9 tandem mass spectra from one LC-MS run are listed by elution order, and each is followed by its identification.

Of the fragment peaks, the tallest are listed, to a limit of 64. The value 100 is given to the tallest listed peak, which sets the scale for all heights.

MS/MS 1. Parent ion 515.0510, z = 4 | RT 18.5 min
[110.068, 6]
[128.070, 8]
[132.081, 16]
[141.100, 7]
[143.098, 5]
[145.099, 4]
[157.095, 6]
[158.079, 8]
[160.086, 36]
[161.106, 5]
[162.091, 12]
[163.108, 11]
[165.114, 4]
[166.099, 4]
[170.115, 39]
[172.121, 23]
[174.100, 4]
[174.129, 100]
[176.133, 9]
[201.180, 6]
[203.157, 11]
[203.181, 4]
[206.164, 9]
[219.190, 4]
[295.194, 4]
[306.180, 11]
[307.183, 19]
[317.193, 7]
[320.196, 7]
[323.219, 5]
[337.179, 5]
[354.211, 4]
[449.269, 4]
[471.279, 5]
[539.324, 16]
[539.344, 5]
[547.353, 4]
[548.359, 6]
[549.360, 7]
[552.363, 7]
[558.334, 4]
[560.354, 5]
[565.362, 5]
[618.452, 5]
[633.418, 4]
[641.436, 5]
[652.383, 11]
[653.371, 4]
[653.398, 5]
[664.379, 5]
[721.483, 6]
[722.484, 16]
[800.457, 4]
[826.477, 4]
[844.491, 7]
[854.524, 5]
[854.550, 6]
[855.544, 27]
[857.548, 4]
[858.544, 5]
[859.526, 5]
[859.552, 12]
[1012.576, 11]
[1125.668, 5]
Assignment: [iTRAQ8plex]-RGQPTPALAPGPAPAPVR
Estimated confidence: probable
Mods: an iTRAQ 8-plex tag on the N-terminus
Monoisotopic mass: 2056.1848 Da
Explained intensity: 8%
Source protein: DnaJ homolog subfamily B member 6 (Dnajb6, O54946)
Matched peaks:
mz,ion
539.324,y5+
354.211,y7++ +PA
844.491,b5+
471.279,b6++ +P
1012.576,b7+ +A
1125.668,b8+ +L
826.477,b5-H2O+

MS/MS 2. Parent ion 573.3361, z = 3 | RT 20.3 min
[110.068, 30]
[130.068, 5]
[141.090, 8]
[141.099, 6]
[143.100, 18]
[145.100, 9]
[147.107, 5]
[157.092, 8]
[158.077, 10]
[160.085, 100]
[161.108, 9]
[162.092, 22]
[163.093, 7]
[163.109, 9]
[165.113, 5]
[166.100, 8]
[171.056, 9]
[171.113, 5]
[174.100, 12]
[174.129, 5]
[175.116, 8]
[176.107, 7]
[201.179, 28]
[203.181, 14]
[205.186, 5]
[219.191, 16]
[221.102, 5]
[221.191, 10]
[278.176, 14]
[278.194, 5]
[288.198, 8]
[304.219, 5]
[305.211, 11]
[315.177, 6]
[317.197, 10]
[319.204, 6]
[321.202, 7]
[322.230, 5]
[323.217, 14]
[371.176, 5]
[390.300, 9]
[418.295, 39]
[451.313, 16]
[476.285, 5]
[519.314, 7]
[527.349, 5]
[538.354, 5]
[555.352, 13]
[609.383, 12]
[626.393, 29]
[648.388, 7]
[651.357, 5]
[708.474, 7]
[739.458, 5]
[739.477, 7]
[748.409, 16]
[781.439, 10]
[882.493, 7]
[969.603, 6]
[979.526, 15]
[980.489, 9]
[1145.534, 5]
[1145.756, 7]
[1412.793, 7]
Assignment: [iTRAQ8plex]-IHALPTGDASK[iTRAQ8plex]
Estimated confidence: confident
Mods: an iTRAQ 8-plex tag on the N-terminus and an iTRAQ 8-plex tag on K11
Monoisotopic mass: 1716.9984 Da
Explained intensity: 25%
Source protein: Filamin-C (Flnc, Q8VHX6)
Matched peaks:
mz,ion
451.313,y1+ +K[iTRAQ8plex]
538.354,y2+ +S
609.383,y3+ +A
781.439,y5+ +GD
882.493,y6+ +T
979.526,y7+ +P
418.295,b1+ +[iTRAQ8plex]-I
555.352,b2+ +H
278.176,b2++
626.393,b3+ +A
739.477,b4+ +L
390.300,a1+
305.211,tag ion

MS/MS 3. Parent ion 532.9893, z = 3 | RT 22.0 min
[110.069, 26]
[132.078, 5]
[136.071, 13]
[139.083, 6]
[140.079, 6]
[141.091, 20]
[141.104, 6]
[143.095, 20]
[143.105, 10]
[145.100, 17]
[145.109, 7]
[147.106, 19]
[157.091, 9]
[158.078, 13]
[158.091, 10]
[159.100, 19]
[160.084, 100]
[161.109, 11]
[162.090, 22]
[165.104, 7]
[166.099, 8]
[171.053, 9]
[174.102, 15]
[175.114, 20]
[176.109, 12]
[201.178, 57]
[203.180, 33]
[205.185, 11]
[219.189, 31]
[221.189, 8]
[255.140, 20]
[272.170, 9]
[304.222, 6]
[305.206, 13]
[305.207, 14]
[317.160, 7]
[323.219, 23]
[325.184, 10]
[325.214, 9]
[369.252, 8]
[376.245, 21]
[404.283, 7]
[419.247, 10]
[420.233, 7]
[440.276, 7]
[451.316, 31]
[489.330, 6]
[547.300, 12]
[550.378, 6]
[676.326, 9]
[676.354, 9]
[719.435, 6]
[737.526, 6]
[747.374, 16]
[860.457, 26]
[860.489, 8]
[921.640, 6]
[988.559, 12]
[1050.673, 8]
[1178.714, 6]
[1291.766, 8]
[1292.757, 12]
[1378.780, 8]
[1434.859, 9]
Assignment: [iTRAQ8plex]-K[iTRAQ8plex]LAEQFPR
Estimated confidence: probable
Mods: an iTRAQ 8-plex tag on the N-terminus and an iTRAQ 8-plex tag on K1
Monoisotopic mass: 1595.9609 Da
Explained intensity: 13%
Source protein: Transcription factor BTF3 homolog 4 (Btf3l4, Q9CQH7)
Matched peaks:
mz,ion
272.170,y2+ +PR
419.247,y3+ +F
547.300,y4+ +Q
676.354,y5+ +E
747.374,y6+ +A
860.457,y7+ +L
737.526,b1+ +[iTRAQ8plex]-K[iTRAQ8plex]
921.640,b3+ +LA
1050.673,b4+ +E
1178.714,b5+ +Q
158.091,y1-NH3+

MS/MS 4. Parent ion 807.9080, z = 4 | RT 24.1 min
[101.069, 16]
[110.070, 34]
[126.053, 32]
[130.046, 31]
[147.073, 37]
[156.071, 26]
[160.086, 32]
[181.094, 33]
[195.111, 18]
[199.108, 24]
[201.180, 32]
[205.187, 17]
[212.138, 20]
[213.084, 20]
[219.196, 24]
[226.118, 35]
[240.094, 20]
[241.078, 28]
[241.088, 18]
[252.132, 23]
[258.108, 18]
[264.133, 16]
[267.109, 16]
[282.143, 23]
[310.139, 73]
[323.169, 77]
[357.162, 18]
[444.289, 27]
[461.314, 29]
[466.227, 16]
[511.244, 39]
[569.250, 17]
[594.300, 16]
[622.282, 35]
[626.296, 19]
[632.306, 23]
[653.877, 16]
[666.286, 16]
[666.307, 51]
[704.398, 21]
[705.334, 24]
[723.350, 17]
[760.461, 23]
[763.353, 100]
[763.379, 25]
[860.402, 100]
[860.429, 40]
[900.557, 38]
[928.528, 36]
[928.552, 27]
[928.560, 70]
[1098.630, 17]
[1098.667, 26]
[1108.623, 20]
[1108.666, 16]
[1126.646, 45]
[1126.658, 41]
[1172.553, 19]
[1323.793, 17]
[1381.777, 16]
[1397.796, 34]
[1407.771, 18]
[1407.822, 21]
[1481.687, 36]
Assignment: [iTRAQ8plex]-RPTTPAPTPTTPPQPPDPSQPPPGPMQH
Estimated confidence: probable
Mods: an iTRAQ 8-plex tag on the N-terminus
Monoisotopic mass: 3227.6340 Da
Explained intensity: 44%
Source protein: E3 ubiquitin-protein ligase PPP1R11 (Ppp1r11, Q8K1L5)
Matched peaks:
mz,ion
569.250,y5+
666.307,y6+ +P
763.353,y7+ +P
860.402,y8+ +P
1172.553,y11+ +PSQ
1481.687,y14+ +PPD
461.314,b1+ +[iTRAQ8plex]-R
760.461,b4+ +PTT
928.552,b6+ +PA
1126.658,b8+ +PT
267.109,y2-NH3+
653.877,b10-H2O++
704.398,b11-H2O++
900.557,a6+
252.132,int. PPG
310.139,int. PPD
323.169,int. PPQ
357.162,int. PMQ
622.282,int. PPDPSQ
632.306,int. PPQPPD
101.069,imm. Q
110.070,imm. H

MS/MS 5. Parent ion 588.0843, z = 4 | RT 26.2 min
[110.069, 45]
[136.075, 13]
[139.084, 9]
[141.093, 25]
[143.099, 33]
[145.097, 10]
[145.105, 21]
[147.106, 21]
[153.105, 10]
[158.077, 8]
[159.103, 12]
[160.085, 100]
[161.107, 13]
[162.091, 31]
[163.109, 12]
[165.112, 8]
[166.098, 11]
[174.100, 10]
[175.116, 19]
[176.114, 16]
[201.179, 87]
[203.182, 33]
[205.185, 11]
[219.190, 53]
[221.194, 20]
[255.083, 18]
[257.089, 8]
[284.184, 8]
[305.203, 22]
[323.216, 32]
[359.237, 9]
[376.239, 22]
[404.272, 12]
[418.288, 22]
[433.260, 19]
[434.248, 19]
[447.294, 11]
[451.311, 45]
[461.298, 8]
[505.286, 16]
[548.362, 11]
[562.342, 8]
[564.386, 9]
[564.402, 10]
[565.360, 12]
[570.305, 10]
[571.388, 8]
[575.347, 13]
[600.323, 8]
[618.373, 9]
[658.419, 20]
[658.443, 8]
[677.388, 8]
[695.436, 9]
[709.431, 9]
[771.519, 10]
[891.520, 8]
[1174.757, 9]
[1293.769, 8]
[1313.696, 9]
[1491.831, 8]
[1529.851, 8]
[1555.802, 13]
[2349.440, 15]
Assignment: [iTRAQ8plex]-EALK[iTRAQ8plex]NEM[Oxidation]DVMIK[iTRAQ8plex]
Estimated confidence: probable
Mods: an iTRAQ 8-plex tag on the N-terminus, an iTRAQ 8-plex tag on K4, oxidation on M7 and an iTRAQ 8-plex tag on K12
Monoisotopic mass: 2348.3212 Da
Explained intensity: 12%
Source protein: Inositol monophosphatase 1 (Impa1, O55023)
Matched peaks:
mz,ion
451.311,y1+ +K[iTRAQ8plex]
564.402,y2+ +I
695.436,y3+ +M
434.248,b1+ +[iTRAQ8plex]-E
505.286,b2+ +A
618.373,b3+ +L
1293.769,b6+ +K[iTRAQ8plex]NE
1555.802,b8+ +M[Oxidation]D
891.520,y5-H2O+

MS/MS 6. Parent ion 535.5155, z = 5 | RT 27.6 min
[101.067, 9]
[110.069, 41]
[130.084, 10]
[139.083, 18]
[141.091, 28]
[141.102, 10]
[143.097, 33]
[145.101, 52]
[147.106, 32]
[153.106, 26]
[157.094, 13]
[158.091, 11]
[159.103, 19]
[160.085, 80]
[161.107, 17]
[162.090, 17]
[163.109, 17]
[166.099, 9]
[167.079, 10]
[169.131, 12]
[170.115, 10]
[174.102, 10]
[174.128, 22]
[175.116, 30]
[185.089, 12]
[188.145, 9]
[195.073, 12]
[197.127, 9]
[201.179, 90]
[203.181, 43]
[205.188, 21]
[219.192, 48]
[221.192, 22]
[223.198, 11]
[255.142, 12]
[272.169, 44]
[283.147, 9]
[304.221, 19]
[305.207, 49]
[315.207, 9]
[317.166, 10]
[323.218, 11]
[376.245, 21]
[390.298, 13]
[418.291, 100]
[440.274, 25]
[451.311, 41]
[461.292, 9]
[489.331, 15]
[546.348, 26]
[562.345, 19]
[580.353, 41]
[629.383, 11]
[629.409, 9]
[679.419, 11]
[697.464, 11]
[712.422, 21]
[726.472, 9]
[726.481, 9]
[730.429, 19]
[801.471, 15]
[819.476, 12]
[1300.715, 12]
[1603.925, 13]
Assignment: [iTRAQ8plex]-IQTTAPPVK[iTRAQ8plex]ESSFVEK[iTRAQ8plex]
Estimated confidence: probable
Mods: an iTRAQ 8-plex tag on the N-terminus, an iTRAQ 8-plex tag on K9 and an iTRAQ 8-plex tag on K16
Monoisotopic mass: 2672.5517 Da
Explained intensity: 25%
Source protein: NADPH--cytochrome P450 reductase (Por, P37040)
Matched peaks:
mz,ion
451.311,y1+ +K[iTRAQ8plex]
580.353,y2+ +E
679.419,y3+ +V
418.291,b1+ +[iTRAQ8plex]-I
546.348,b2+ +Q
819.476,b5+ +TTA
562.345,y2-H2O+
629.383,b3-H2O+
730.429,b4-H2O+
801.471,b5-H2O+
390.298,a1+
726.472,int. PPVK[iTRAQ8plex]
305.207,tag ion

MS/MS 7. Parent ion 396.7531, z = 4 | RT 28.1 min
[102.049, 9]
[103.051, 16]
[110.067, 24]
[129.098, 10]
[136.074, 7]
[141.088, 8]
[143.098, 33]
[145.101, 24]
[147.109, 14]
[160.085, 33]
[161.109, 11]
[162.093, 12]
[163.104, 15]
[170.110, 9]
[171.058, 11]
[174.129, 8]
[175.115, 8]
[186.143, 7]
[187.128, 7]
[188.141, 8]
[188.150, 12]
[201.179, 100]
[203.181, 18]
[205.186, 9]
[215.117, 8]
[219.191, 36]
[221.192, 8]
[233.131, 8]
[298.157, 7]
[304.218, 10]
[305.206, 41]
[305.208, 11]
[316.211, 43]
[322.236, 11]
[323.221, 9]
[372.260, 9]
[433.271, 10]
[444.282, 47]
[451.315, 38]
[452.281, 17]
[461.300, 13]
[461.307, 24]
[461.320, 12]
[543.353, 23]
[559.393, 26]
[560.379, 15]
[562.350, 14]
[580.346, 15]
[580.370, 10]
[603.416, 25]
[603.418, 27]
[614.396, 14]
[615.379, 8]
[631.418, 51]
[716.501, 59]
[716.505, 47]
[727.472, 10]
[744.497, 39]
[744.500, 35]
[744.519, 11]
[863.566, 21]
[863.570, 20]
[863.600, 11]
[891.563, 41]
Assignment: [iTRAQ8plex]-RVAIFIEK[iTRAQ8plex]
Estimated confidence: confident
Mods: an iTRAQ 8-plex tag on the N-terminus and an iTRAQ 8-plex tag on K8
Monoisotopic mass: 1583.0020 Da
Explained intensity: 31%
Source protein: Protein RCC2 (Rcc2, Q8BK67)
Matched peaks:
mz,ion
451.315,y1+ +K[iTRAQ8plex]
580.370,y2+ +E
562.350,y7++
461.320,b1+ +[iTRAQ8plex]-R
560.379,b2+ +V
631.418,b3+ +A
316.211,b3++
744.500,b4+ +I
891.563,b5+ +F
543.353,b2-NH3+
614.396,b3-NH3+
727.472,b4-NH3+
603.418,a3+
716.505,a4+
863.570,a5+

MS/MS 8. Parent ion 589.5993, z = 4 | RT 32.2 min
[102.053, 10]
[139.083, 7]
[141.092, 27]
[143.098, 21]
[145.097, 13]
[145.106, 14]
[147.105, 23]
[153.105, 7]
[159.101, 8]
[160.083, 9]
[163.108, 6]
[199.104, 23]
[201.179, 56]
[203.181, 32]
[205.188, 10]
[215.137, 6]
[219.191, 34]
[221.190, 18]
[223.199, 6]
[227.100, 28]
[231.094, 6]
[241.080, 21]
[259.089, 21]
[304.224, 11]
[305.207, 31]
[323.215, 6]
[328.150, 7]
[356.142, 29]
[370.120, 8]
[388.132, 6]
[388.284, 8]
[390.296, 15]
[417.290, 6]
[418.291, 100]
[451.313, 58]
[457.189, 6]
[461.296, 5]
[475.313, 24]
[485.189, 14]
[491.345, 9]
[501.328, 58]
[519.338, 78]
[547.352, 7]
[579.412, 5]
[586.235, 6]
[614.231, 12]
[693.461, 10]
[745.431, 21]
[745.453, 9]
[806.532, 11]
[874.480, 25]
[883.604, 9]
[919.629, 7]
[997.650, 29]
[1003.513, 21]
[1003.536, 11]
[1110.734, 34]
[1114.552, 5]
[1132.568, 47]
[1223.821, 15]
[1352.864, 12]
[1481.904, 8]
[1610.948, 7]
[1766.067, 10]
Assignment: [iTRAQ8plex]-LTPEEEEILNK[iTRAQ8plex]K[iTRAQ8plex]
Estimated confidence: confident
Mods: an iTRAQ 8-plex tag on the N-terminus, an iTRAQ 8-plex tag on K11 and an iTRAQ 8-plex tag on K12
Monoisotopic mass: 2354.3825 Da
Explained intensity: 59%
Source protein: Small ribosomal subunit protein eS8 (Rps8, P62242)
Matched peaks:
mz,ion
451.313,y1+ +K[iTRAQ8plex]
883.604,y2+ +K[iTRAQ8plex]
997.650,y3+ +N
1110.734,y4+ +L
1223.821,y5+ +I
1352.864,y6+ +E
1481.904,y7+ +E
1610.948,y8+ +E
418.291,b1+ +[iTRAQ8plex]-L
519.338,b2+ +T
745.431,b4+ +PE
874.480,b5+ +E
1003.536,b6+ +E
1132.568,b7+ +E
547.352,y4-NH3++
501.328,b2-H2O+
1114.552,b7-H2O+
390.296,a1+
491.345,a2+
199.104,int. TP
227.100,int. PE
231.094,int. EE-CO
241.080,int. EE-H2O
259.089,int. EE
328.150,int. TPE
356.142,int. PEE
370.120,int. EEE-H2O
388.132,int. EEE
457.189,int. TPEE
102.053,imm. E

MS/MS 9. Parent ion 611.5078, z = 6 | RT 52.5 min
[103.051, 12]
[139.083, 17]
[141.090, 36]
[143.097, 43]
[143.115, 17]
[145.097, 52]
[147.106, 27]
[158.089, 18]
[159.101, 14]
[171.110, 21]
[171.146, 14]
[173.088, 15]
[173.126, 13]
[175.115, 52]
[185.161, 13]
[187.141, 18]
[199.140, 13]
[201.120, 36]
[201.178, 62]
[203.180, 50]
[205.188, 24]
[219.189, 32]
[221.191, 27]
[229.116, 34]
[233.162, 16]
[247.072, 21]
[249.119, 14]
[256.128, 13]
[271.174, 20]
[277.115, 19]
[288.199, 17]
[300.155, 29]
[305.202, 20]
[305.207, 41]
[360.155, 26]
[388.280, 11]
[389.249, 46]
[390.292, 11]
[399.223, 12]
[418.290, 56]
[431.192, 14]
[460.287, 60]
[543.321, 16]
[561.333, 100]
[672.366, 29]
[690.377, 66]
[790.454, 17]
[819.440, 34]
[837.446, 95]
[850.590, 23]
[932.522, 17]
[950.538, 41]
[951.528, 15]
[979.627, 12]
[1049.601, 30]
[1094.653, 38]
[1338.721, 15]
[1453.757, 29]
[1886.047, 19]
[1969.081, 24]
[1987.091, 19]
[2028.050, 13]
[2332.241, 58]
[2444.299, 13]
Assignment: [iTRAQ8plex]-IK[iTRAQ8plex]EDEDDK[iTRAQ8plex]TVMDLAVVLFETATLR
Estimated confidence: confident
Mods: an iTRAQ 8-plex tag on the N-terminus, an iTRAQ 8-plex tag on K2 and an iTRAQ 8-plex tag on K8
Monoisotopic mass: 3663.0209 Da
Explained intensity: 61%
Source protein: Endoplasmin (Hsp90b1, P08113)
Matched peaks:
mz,ion
175.115,y1+ +R
288.199,y2+ +L
389.249,y3+ +T
460.287,y4+ +A
561.333,y5+ +T
690.377,y6+ +E
837.446,y7+ +F
950.538,y8+ +L
1049.601,y9+ +V
418.290,b1+ +[iTRAQ8plex]-I
850.590,b2+ +K[iTRAQ8plex]
979.627,b3+ +E
1094.653,b4+ +D
1338.721,b6+ +ED
1453.757,b7+ +D
1886.047,b8+ +K[iTRAQ8plex]
1987.091,b9+ +T
2332.241,b12+ +VMD
158.089,y1-NH3+
271.174,y2-NH3+
543.321,y5-H2O+
672.366,y6-H2O+
819.440,y7-H2O+
932.522,y8-H2O+
1969.081,b9-H2O+
171.110,int. AV
229.116,int. DL
247.072,int. MD
277.115,int. FE
300.155,int. DLA
360.155,int. MDL
399.223,int. DLAV
431.192,int. MDLA

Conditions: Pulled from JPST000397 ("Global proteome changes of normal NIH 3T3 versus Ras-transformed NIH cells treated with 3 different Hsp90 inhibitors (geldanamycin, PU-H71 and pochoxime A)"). The sample is from Mus musculus. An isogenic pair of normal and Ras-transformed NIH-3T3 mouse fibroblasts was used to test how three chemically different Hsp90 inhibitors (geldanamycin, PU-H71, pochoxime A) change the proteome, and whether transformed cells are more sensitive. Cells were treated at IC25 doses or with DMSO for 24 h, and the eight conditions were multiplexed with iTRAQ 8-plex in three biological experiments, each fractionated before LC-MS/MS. Conditions of this sample: material: cultured fibroblast cells; time: 24 h treatment; medium: DMEM with 10% fetal bovine serum; mixed in run: normal NIH-3T3 and Ras-transformed NIH-3T3 cells treated with vehicle (DMSO), geldanamycin, PU-H71 or pochoxime A. Digested with trypsin. MS used: TripleTOF 5600.